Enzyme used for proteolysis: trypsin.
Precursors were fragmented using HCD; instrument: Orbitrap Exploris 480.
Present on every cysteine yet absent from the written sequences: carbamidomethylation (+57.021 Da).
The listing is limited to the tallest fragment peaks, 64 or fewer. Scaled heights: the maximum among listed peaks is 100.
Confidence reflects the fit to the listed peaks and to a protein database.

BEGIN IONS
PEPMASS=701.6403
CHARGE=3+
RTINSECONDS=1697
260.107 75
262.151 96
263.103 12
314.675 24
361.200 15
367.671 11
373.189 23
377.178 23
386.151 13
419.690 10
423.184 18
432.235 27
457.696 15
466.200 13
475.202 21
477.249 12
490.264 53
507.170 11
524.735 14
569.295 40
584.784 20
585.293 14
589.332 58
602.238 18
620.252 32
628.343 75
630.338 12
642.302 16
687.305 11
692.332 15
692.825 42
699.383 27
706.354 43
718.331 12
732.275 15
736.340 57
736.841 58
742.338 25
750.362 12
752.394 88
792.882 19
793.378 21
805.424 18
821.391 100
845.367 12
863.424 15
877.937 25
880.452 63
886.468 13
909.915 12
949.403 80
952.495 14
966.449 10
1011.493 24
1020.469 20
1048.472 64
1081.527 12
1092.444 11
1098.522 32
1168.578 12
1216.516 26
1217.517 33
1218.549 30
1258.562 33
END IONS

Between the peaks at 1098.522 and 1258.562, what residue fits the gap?
The gap is 160.040, which matches cysteine (C) with carbamidomethylation, residue mass 160.031.

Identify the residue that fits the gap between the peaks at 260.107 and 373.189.
With a residue mass of 113.084, leucine or isoleucine (L/I) matches the gap of 113.082.

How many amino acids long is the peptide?
Residues: 17.

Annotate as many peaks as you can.
y2+	262.151
y3+	377.178
y4+	490.264
y5+	589.332
y6+	752.394
y7+	880.452
y8+	1011.493
y9+	1098.522
y10+	1258.562
y12++	742.338
b2+	260.107
b3+	373.189
b5+	620.252
b7+	845.367
y7-NH3+	863.424
b5-H2O+	602.238
internal CPQ	386.151
internal QCSM	507.170

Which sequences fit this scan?
MQISCPQCSMQYVLDSR
Probability: 99%
Probable second peptide in the scan: DFTDRDAQVLGLSTDSEFVHHAWR, 4+, precursor 701.33. Ions: b2+ 263.103, y2+ 361.200, y3+ 432.235, y4+ 569.295, y5+ 706.354, y6+ 805.424, b8+ 949.403, y7+ 952.495, b9+ 1048.472, y8+ 1081.527